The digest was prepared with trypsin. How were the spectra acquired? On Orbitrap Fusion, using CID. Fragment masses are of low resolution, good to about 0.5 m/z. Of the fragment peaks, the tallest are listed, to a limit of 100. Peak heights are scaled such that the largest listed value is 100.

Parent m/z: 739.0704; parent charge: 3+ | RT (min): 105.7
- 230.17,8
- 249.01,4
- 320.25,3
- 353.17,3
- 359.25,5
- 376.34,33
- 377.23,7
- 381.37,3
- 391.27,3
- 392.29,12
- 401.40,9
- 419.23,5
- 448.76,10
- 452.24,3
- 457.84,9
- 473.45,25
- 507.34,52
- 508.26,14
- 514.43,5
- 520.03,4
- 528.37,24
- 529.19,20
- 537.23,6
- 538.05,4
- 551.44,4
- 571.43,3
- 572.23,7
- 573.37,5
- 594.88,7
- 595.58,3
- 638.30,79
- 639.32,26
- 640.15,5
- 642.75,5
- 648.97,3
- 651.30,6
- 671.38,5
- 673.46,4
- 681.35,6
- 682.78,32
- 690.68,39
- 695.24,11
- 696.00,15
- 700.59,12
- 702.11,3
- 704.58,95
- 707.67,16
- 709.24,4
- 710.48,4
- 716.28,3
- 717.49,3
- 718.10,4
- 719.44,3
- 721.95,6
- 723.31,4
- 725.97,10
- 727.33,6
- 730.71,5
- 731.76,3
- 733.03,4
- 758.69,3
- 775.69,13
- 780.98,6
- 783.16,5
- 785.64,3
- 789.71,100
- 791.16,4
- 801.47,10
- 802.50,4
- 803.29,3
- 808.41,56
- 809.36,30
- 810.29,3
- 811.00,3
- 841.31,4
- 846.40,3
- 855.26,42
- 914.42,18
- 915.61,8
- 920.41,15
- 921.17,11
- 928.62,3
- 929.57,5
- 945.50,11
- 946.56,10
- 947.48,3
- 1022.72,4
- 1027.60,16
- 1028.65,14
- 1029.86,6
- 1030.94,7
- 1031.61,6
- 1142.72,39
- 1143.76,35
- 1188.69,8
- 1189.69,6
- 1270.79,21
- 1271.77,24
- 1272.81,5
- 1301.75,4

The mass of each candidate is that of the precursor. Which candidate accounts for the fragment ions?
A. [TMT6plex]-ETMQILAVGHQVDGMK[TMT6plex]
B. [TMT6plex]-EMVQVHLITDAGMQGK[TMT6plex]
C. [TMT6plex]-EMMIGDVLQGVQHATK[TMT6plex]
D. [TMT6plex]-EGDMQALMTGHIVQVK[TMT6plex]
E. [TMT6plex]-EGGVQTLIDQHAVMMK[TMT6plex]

E, sequence [TMT6plex]-EGGVQTLIDQHAVMMK[TMT6plex].

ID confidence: near certain, 99%
Interpreted peaks:
ion	m/z
y1 +K[TMT6plex]	376.34
y2 +M	507.34
y3 +M	638.30
y5 +AV	808.41
y6 +H	945.50
y8 +DQ	1188.69
y9 +I	1301.75
y10²⁺ +L	707.67
y11²⁺ +T	758.69
b5	700.59
b6 +T	801.47
b6²⁺	401.40
b7 +L	914.42
b7²⁺	457.84
b8 +I	1027.60
b9 +D	1142.72
b10 +Q	1270.79
b11²⁺ +H	704.58
b13²⁺ +AV	789.71
b14²⁺ +M	855.26
y4-H2O	719.44
y6²⁺ or b3	473.45
y1+i	377.23
y2+i	508.26
y3+i	639.32
b6+i	802.50
y5+i	809.36
b7+i	915.61
b9+i	1143.76
y8+i	1189.69